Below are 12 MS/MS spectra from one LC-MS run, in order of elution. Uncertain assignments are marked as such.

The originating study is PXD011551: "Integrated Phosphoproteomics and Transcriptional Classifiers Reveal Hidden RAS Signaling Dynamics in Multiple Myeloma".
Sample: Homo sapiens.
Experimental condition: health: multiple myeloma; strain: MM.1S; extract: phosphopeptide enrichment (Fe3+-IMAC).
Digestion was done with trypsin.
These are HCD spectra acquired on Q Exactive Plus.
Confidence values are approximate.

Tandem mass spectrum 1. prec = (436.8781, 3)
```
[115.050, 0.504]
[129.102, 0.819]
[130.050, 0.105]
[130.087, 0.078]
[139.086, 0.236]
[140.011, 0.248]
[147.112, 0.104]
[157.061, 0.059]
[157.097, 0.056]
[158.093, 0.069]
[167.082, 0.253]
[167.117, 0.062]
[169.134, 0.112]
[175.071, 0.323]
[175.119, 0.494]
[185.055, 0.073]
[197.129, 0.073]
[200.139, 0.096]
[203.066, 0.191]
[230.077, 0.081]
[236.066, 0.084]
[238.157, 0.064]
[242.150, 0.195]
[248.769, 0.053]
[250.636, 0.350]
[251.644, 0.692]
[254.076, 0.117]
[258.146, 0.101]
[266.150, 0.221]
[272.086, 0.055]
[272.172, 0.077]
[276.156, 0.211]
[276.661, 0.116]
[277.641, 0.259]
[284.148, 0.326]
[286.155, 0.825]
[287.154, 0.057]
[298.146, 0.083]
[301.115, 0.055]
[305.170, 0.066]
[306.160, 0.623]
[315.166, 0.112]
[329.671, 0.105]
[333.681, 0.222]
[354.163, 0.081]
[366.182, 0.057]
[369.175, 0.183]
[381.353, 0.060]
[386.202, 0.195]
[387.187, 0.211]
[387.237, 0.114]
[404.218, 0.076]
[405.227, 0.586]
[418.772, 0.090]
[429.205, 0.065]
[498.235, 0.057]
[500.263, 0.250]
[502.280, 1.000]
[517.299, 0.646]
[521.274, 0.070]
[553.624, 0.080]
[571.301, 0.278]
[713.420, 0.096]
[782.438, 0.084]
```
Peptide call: GGDAKS(ph)PVLQEK
Confidence: 99%
Calculated mass: 1307.6122 Da
Protein: Zinc finger protein 316 (ZNF316, A6NFI3)
Residues: 107-118
Neutral mass: 1307.612 Da
Annotation: [(115.050, "b2"), (129.102, "y1-H2O"), (130.087, "y1-NH3"), (147.112, "y1"), (230.077, "b3"), (250.636, "y4-NH3++"), (258.146, "y2-H2O"), (276.156, "y2"), (298.146, "b7-H3PO4++"), (301.115, "b4"), (315.166, "DAK internal"), (386.202, "y3-H2O"), (387.187, "y3-NH3"), (404.218, "y3"), (429.205, "b5"), (498.235, "b6-H3PO4"), (517.299, "y4"), (713.420, "y6"), (782.438, "y7-H3PO4")]

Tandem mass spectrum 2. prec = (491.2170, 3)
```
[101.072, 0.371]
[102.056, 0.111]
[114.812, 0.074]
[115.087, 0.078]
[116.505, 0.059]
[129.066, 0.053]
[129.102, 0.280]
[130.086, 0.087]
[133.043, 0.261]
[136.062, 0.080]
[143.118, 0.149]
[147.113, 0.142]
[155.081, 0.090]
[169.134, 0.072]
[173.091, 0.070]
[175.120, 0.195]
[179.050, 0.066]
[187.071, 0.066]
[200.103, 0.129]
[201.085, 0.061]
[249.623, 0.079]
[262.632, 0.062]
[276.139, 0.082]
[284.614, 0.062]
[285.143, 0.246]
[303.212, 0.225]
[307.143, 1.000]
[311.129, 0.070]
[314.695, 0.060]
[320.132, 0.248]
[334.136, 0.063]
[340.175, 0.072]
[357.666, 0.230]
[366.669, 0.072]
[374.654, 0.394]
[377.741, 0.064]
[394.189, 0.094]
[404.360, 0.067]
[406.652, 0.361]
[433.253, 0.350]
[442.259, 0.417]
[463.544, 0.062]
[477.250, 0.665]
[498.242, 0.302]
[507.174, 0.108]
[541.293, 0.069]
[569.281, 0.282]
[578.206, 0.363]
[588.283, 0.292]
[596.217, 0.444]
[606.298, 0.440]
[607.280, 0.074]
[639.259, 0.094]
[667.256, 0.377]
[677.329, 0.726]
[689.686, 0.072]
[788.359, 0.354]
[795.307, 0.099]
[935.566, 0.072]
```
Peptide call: GRS(ph)GSAAQAEGLC(cam)K
Confidence: 95%
Calculated mass: 1470.6286 Da
Protein: Dol-P-Man:Man(5)GlcNAc(2)-PP-Dol alpha-1,3-mannosyltransferase (ALG3, Q92685)
Residues: 9-22
Neutral mass: 1470.629 Da
Annotation: [(101.072, "immonium Q"), (102.056, "immonium E"), (129.102, "y1-H2O"), (130.086, "y1-NH3"), (133.043, "immonium C(cam)"), (147.113, "y1"), (173.091, "AE-CO internal"), (187.071, "EG internal"), (200.103, "AQ internal"), (201.085, "AE internal"), (249.623, "b6-H3PO4++"), (285.143, "b7-H3PO4++"), (307.143, "y2"), (334.136, "b7++"), (340.175, "b4-H3PO4"), (394.189, "y7-H2O++"), (477.250, "y4"), (498.242, "b6-H3PO4"), (507.174, "b5-H2O"), (569.281, "b7-H3PO4"), (578.206, "b6-H2O"), (588.283, "y5-H2O"), (596.217, "b6"), (606.298, "y5"), (639.259, "a7"), (667.256, "b7"), (677.329, "y6"), (788.359, "y7-NH3"), (795.307, "b8")]

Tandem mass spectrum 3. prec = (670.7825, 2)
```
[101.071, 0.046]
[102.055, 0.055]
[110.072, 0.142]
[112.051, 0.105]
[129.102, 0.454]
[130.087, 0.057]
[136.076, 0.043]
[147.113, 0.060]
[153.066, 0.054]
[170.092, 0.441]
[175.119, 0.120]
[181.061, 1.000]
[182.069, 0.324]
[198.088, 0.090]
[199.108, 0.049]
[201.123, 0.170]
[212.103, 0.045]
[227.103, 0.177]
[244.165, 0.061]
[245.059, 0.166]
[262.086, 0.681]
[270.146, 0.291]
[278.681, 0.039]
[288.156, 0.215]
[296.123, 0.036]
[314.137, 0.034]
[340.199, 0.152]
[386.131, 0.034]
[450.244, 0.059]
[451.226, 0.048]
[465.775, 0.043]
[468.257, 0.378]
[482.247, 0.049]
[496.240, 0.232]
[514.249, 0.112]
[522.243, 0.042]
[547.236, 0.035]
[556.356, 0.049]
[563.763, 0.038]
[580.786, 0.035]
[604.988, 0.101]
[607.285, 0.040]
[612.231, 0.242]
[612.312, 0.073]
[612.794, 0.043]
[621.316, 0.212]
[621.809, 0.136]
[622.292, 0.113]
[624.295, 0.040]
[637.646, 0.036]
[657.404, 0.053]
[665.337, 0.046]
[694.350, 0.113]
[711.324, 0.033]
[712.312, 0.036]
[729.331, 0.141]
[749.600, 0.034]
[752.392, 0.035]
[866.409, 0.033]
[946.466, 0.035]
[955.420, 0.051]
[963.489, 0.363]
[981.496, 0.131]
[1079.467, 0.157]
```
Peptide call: NM(ox)PNKQPESS(ph)L
Confidence: 55%
Next best: NM(ox)PNKQPES(ph)SL (confidence 35%)
Protein: Proton-coupled zinc antiporter SLC30A1 (SLC30A1, Q9Y6M5)
Residues: 497-507
Neutral mass: 1339.550 Da
Annotation under the best match: [(101.071, "immonium Q"), (102.055, "immonium E"), (198.088, "b2-CH4SO"), (201.123, "y2-H3PO4"), (245.059, "b2-NH3"), (262.086, "b2"), (288.156, "y3-H3PO4"), (340.199, "PNK internal"), (386.131, "y3"), (468.257, "PNKQ internal"), (514.249, "y5-H3PO4"), (612.231, "y5"), (665.337, "b6-CH4SO"), (694.350, "PNKQPE internal"), (711.324, "b6-H2O"), (712.312, "b6-NH3"), (729.331, "b6"), (955.420, "b8"), (981.496, "y9-H3PO4"), (1079.467, "y9")]

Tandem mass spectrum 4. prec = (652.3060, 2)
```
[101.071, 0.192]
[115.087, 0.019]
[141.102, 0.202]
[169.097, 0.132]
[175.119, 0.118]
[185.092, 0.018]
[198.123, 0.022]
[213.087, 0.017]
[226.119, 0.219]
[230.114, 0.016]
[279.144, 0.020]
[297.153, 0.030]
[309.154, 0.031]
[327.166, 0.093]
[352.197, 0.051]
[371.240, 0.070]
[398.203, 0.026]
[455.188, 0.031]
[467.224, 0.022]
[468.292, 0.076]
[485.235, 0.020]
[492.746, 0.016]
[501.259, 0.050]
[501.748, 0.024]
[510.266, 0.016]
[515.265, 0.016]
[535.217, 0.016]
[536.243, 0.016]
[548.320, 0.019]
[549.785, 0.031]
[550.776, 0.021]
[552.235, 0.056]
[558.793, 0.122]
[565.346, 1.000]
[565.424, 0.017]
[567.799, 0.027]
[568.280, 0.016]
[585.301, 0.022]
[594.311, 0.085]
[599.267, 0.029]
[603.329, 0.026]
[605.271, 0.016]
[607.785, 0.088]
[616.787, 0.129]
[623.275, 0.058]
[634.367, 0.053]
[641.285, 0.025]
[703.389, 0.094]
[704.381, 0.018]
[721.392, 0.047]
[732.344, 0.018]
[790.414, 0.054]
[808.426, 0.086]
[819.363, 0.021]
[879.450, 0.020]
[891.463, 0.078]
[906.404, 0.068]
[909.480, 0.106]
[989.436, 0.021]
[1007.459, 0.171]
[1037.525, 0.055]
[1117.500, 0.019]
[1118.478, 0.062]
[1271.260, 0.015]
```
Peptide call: APQTSSS(ph)PPPVR
Confidence: 99%
Calculated mass: 1302.5969 Da
Protein: Serine/arginine repetitive matrix protein 1 (SRRM1, Q8IYB3)
Residues: 690-701
Neutral mass: 1302.597 Da
Annotation: [(101.071, "immonium Q"), (141.102, "a2"), (169.097, "b2"), (175.119, "y1"), (198.123, "PQ-CO internal"), (226.119, "PQ internal"), (230.114, "QT internal"), (279.144, "b3-H2O"), (297.153, "b3"), (309.154, "PQT-H2O internal"), (327.166, "PQT internal"), (371.240, "y3"), (398.203, "b4"), (467.224, "b5-H2O"), (468.292, "y4"), (485.235, "b5"), (548.320, "y5-NH3"), (565.346, "y5"), (567.799, "y11-H3PO4++"), (607.785, "y11-H2O++"), (616.787, "y11++"), (634.367, "y6-H3PO4"), (641.285, "b7-H3PO4"), (721.392, "y7-H3PO4"), (732.344, "y6"), (808.426, "y8-H3PO4"), (906.404, "y8"), (909.480, "y9-H3PO4"), (989.436, "y9-H2O"), (1007.459, "y9"), (1117.500, "y10-H2O"), (1118.478, "y10-NH3")]

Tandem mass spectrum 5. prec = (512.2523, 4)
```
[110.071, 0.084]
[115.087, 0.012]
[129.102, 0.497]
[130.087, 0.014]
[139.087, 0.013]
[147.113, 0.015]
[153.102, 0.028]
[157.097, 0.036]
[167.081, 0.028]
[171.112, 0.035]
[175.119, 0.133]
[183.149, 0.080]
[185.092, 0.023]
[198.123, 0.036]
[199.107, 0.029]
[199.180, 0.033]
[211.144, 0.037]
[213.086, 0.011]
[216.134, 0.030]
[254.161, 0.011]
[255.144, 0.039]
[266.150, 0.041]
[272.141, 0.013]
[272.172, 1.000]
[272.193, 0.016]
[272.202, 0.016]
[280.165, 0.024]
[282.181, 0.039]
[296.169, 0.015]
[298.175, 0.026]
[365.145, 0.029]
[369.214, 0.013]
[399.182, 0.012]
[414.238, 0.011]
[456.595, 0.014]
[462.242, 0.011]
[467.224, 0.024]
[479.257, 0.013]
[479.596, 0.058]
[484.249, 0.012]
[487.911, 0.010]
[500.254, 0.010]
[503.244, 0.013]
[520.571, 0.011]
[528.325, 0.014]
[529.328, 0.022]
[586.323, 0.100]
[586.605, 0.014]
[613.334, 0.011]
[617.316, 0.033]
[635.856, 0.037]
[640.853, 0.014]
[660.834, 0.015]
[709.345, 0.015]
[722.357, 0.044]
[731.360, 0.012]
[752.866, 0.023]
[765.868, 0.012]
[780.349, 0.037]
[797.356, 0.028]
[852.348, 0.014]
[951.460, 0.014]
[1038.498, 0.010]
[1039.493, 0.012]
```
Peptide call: KSPLAMSHASGVKTS(ph)PDPR
Confidence: 65%
Next best: KSPLAMSHASGVKT(ph)SPDPR (confidence 10%); KSPLAMSHAS(ph)GVKTSPDPR (confidence 10%)
Protein: Lysine-rich nucleolar protein 1 (KNOP1, Q1ED39)
Residues: 118-136
Neutral mass: 2044.980 Da
Annotation under the best match: [(110.071, "immonium H"), (157.097, "b3++"), (167.081, "SP-H2O internal"), (175.119, "y1"), (183.149, "PL-CO internal"), (185.092, "SP internal"), (198.123, "b2-H2O"), (199.107, "b2-NH3"), (211.144, "PL internal"), (213.086, "PD internal"), (216.134, "b2"), (254.161, "y2-H2O"), (255.144, "y2-NH3"), (272.172, "y2"), (280.165, "SPL-H2O internal"), (282.181, "PLA internal"), (298.175, "SPL internal"), (369.214, "SPLA internal"), (462.242, "b9++"), (467.224, "y4-NH3"), (484.249, "y4"), (500.254, "PLAMS internal"), (617.316, "y12-H3PO4++"), (660.834, "y13-H3PO4++")]

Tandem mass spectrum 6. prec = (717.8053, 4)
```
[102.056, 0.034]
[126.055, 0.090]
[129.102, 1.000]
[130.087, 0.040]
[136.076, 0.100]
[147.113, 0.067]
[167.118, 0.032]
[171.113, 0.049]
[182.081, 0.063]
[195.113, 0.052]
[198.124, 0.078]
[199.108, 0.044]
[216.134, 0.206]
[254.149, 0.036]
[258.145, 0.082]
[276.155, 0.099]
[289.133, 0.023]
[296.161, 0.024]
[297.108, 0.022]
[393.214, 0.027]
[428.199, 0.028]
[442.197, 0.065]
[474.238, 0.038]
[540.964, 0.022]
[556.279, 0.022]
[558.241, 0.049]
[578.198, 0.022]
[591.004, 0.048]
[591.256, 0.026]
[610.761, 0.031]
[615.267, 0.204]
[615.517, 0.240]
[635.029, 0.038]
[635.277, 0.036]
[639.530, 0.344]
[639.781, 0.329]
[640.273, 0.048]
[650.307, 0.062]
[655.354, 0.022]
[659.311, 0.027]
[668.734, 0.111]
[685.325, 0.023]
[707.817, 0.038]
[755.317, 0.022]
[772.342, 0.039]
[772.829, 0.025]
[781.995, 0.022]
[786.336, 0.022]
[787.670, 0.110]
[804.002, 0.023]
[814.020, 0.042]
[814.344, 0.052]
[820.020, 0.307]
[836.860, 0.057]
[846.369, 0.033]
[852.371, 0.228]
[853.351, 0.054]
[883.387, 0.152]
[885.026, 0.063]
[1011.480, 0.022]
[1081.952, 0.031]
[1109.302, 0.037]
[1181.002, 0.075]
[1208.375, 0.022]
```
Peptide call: SKPPPTYES(ph)EEEDKC(cam)KPMSYEEK
Confidence: 80%
Next best: SKPPPT(ph)YESEEEDKC(cam)KPMSYEEK (confidence 10%); SKPPPTY(ph)ESEEEDKC(cam)KPMSYEEK (confidence 10%)
Protein: Bromodomain-containing protein 4 (BRD4, O60885)
Residues: 593-615
Neutral mass: 2867.192 Da
Annotation under the best match: [(102.056, "immonium E"), (129.102, "y1-H2O"), (130.087, "y1-NH3"), (136.076, "immonium Y"), (147.113, "y1"), (198.124, "b2-H2O"), (199.108, "b2-NH3"), (216.134, "b2"), (254.149, "b5++"), (258.145, "y2-H2O"), (276.155, "y2"), (296.161, "b3-NH3"), (393.214, "b4-NH3"), (442.197, "y7++"), (556.279, "PPPTY internal"), (558.241, "y13+++"), (650.307, "y10++"), (707.817, "y11++"), (772.342, "y12++"), (786.336, "y6"), (836.860, "y13++"), (883.387, "y7"), (885.026, "y21+++"), (1011.480, "y8"), (1081.952, "y17-H3PO4++"), (1181.002, "y19-H3PO4++")]

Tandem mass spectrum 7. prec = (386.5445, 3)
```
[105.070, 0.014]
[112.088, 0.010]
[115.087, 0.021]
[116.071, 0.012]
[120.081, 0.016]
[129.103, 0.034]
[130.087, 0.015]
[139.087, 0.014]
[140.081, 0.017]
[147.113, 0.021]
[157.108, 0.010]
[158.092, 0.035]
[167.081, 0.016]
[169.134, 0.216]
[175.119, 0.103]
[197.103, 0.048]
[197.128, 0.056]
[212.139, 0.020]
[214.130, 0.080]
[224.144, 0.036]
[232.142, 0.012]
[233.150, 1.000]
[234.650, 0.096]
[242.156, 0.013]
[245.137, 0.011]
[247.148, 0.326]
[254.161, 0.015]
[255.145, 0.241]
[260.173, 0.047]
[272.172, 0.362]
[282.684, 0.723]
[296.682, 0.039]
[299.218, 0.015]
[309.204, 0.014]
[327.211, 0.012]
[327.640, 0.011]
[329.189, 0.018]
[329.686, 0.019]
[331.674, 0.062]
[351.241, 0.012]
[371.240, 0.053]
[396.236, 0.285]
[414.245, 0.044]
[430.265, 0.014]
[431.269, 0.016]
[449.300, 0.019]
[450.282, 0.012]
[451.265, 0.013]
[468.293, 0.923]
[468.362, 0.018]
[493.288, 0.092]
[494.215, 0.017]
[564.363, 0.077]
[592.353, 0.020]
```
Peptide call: GRLS(ph)PVPVPR
Confidence: 99%
Calculated mass: 1156.6118 Da
Protein: RNA-binding protein Raly (RALY, Q9UKM9)
Residues: 132-141
Neutral mass: 1156.612 Da
Annotation: [(112.088, "immonium R-NH3"), (157.108, "y1-H2O"), (158.092, "y1-NH3"), (169.134, "PV-CO internal"), (175.119, "y1"), (197.103, "b2-NH3"), (197.128, "PV internal"), (214.130, "b2"), (234.650, "y4++"), (247.148, "b5-H3PO4++"), (254.161, "y2-H2O"), (255.145, "y2-NH3"), (272.172, "y2"), (296.682, "b6-H3PO4++"), (299.218, "a3"), (309.204, "b3-H2O"), (327.211, "b3"), (371.240, "y3"), (396.236, "b4-H3PO4"), (450.282, "y4-H2O"), (451.265, "y4-NH3"), (468.293, "y4"), (493.288, "b5-H3PO4"), (494.215, "b4"), (592.353, "b6-H3PO4")]

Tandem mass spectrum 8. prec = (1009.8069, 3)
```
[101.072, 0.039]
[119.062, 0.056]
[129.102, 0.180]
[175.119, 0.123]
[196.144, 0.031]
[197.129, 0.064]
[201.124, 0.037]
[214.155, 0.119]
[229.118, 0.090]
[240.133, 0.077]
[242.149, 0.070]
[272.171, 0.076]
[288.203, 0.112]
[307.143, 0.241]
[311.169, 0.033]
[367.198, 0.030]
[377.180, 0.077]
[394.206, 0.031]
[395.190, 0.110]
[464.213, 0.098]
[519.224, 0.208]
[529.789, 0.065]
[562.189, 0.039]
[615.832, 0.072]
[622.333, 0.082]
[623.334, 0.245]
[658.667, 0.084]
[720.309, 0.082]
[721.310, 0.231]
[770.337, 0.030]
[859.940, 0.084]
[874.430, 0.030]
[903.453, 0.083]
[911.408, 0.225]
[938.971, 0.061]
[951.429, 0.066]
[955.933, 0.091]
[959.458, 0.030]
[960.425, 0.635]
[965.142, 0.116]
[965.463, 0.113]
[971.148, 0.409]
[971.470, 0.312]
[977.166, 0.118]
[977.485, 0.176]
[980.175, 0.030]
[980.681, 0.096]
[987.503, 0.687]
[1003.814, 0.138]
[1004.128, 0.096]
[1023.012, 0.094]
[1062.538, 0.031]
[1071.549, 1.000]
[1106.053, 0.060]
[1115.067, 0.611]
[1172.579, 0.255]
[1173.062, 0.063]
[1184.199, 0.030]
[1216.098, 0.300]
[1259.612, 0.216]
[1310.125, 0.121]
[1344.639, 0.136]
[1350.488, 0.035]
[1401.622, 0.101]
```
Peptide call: QLS(ph)TSSDSPAPASSSSQVTASTSQQPVRR
Confidence: 85%
Next best: QLST(ph)SSDSPAPASSSSQVTASTSQQPVRR (confidence 10%)
Calculated mass: 3026.3942 Da
Protein: KAT8 regulatory NSL complex subunit 1 (KANSL1, Q7Z3B3)
Residues: 825-853
Neutral mass: 3026.399 Da
Annotation under the best match: [(101.072, "a1"), (175.119, "y1"), (197.129, "PV internal"), (201.124, "VT internal"), (214.155, "a2"), (240.133, "APA internal"), (242.149, "b2"), (311.169, "b3-H3PO4"), (529.789, "y9++"), (615.832, "y11++"), (859.940, "y16++"), (903.453, "y17++"), (938.971, "y18++"), (987.503, "y19++"), (1003.814, "precursor-H2O+++"), (1004.128, "precursor-NH3+++"), (1023.012, "y20++"), (1062.538, "y21-H2O++"), (1071.549, "y21++"), (1106.053, "y22-H2O++"), (1115.067, "y22++"), (1172.579, "y23++"), (1216.098, "y24++"), (1259.612, "y25++"), (1310.125, "y26++"), (1344.639, "y27-H3PO4++")]

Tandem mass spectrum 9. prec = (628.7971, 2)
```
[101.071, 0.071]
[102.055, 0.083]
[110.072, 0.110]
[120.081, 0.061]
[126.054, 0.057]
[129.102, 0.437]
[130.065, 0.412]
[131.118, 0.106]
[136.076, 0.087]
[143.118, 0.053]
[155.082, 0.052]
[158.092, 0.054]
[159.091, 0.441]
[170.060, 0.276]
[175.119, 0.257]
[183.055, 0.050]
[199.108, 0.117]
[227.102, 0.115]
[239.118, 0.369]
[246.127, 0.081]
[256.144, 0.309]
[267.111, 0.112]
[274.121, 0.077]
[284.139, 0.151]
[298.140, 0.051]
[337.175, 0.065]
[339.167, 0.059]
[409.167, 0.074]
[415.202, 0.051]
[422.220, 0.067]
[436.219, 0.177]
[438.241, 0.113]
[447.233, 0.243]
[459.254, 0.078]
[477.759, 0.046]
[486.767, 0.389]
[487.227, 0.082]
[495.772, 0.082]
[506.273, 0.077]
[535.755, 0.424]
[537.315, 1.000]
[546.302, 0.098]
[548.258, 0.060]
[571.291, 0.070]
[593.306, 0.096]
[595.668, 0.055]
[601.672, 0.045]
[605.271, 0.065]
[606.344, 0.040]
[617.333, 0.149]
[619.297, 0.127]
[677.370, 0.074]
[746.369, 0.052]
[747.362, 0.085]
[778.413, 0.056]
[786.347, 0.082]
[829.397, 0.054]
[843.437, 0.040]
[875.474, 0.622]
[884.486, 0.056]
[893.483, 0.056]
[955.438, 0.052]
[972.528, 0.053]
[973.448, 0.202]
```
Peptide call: WPPTAS(ph)PPPAR
Confidence: 99%
Calculated mass: 1255.5751 Da
Protein: Microtubule organization protein AKNA (AKNA, Q7Z591)
Residues: 1372-1382
Neutral mass: 1255.580 Da
Annotation: [(158.092, "y1-NH3"), (159.091, "immonium W"), (175.119, "y1"), (199.108, "PT internal"), (256.144, "a2"), (284.139, "b2"), (438.241, "y9-H3PO4++"), (486.767, "y10-H3PO4++"), (487.227, "y9++"), (535.755, "y10++"), (537.315, "y5"), (677.370, "y7-H3PO4"), (778.413, "y8-H3PO4"), (875.474, "y9-H3PO4"), (955.438, "y9-H2O"), (972.528, "y10-H3PO4"), (973.448, "y9")]

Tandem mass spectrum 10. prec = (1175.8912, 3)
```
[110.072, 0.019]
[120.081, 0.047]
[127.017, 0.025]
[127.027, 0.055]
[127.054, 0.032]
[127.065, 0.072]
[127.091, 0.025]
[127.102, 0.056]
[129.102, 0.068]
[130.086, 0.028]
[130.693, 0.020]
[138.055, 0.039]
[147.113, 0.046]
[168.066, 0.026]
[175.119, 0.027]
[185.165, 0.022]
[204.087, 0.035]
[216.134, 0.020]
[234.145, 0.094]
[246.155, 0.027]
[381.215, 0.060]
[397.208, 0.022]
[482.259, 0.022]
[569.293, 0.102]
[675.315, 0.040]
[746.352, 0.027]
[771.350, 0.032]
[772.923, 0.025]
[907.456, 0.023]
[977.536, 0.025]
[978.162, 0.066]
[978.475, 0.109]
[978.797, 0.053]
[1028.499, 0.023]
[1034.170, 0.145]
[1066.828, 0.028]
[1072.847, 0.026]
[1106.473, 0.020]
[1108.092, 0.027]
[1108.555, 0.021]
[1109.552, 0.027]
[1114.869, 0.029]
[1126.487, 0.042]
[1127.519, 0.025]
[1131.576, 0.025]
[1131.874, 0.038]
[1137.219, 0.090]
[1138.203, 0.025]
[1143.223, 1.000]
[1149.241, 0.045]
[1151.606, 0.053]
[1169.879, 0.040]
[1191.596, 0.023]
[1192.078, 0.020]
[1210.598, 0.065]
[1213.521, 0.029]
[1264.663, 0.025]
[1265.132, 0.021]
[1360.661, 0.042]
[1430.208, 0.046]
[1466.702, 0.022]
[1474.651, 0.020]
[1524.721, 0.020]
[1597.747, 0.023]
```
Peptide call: LVDVS(ph)PDRGSPPSRVPQALNFSPEESDSTFSK
Confidence: 90%
Calculated mass: 3524.6461 Da
Protein: G2 and S phase-expressed protein 1 (GTSE1, Q9NYZ3)
Residues: 590-621
Neutral mass: 3524.652 Da
Annotation: [(120.081, "immonium F"), (129.102, "y1-H2O"), (130.086, "y1-NH3"), (147.113, "y1"), (185.165, "a2"), (216.134, "y2-H2O"), (234.145, "y2"), (381.215, "y3"), (482.259, "y4"), (569.293, "y5"), (771.350, "y7"), (772.923, "b15-H3PO4++"), (977.536, "b19-H3PO4++"), (1066.828, "y29+++"), (1106.473, "b10"), (1108.092, "b21-H3PO4++"), (1126.487, "y10"), (1143.223, "precursor-H3PO4+++"), (1151.606, "b22-H3PO4++"), (1169.879, "precursor-H2O+++"), (1191.596, "b22-H2O++"), (1192.078, "b22-NH3++"), (1210.598, "y22++"), (1213.521, "y11"), (1264.663, "b24-H3PO4++"), (1360.661, "y25++"), (1430.208, "b27-H3PO4++"), (1466.702, "y27++"), (1474.651, "y13"), (1597.747, "b30-H3PO4++")]

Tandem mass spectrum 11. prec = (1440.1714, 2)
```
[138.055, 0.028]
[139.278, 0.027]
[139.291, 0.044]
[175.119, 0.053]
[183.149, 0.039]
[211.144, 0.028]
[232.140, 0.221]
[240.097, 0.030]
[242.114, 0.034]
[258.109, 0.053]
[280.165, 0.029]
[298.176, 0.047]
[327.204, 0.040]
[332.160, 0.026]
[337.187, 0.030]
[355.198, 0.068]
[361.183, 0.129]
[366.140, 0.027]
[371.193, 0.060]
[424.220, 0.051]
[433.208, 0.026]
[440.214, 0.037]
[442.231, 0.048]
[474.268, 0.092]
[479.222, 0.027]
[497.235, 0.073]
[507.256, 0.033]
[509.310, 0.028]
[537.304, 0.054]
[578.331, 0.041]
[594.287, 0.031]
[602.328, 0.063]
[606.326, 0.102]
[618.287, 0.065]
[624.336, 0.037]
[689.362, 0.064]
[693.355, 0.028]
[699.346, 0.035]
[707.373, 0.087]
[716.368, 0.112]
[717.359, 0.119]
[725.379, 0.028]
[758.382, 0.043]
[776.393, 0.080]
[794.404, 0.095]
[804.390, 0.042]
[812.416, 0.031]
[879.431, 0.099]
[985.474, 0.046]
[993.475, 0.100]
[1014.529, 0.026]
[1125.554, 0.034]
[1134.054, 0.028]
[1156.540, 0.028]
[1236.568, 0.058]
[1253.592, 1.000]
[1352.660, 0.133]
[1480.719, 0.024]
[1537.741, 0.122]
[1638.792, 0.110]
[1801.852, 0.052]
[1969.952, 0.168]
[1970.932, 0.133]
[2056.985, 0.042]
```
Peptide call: TSSIS(ph)GPLSPAYTGQVPYNYNQLEGR
Confidence: 40%
Next best: TSS(ph)ISGPLSPAYTGQVPYNYNQLEGR (confidence 30%); TS(ph)SISGPLSPAYTGQVPYNYNQLEGR (confidence 15%); T(ph)SSISGPLSPAYTGQVPYNYNQLEGR (confidence 10%)
Protein: Isoform 2 of Spectrin beta chain, non-erythrocytic 1 (SPTBN1, Q01082-3)
Residues: 6-31
Neutral mass: 2878.328 Da
Annotation under the best match: [(175.119, "y1"), (183.149, "PL-CO internal"), (211.144, "PL internal"), (232.140, "y2"), (258.109, "b3-H2O"), (280.165, "PLS-H2O internal"), (298.176, "PLS internal"), (332.160, "PAY internal"), (355.198, "GPLS internal"), (361.183, "y3"), (371.193, "b4-H2O"), (433.208, "PAYT internal"), (474.268, "y4"), (602.328, "y5"), (618.287, "PAYTGQ internal"), (699.346, "y6-NH3"), (716.368, "y6"), (725.379, "b8-H3PO4"), (812.416, "b9-H3PO4"), (879.431, "y7"), (985.474, "y17++"), (993.475, "y8"), (1125.554, "y20-NH3++"), (1134.054, "y20++"), (1156.540, "y9"), (1236.568, "y10-NH3"), (1253.592, "y10"), (1352.660, "y11"), (1480.719, "y12"), (1537.741, "y13"), (1638.792, "y14"), (1801.852, "y15"), (1969.952, "y17"), (2056.985, "y18")]

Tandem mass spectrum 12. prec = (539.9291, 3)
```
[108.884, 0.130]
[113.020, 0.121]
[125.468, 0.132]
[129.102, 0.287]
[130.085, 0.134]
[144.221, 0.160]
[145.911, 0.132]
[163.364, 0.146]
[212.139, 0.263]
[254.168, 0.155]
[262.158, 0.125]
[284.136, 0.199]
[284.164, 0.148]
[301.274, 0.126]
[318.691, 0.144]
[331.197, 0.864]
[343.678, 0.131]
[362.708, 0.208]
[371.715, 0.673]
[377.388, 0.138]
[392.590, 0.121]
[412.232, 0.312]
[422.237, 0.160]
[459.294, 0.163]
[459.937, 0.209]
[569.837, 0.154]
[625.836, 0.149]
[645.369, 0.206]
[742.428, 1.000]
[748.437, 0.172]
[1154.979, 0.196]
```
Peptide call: TS(ph)IIS(ph)LTPWKPSK
Confidence: 55%
Next best: T(ph)SIIS(ph)LTPWKPSK (confidence 35%)
Protein: Protein EVI2B (EVI2B, P34910)
Residues: 267-279
Neutral mass: 1616.765 Da
Annotation under the best match: [(129.102, "y1-H2O"), (130.085, "y1-NH3"), (284.136, "PW internal"), (284.164, "b3-H3PO4"), (331.197, "y3"), (362.708, "y6-H2O++"), (371.715, "y6++"), (412.232, "PWK internal"), (422.237, "y7++"), (459.294, "y4"), (569.837, "y10-H3PO4++"), (645.369, "y5"), (742.428, "y6")]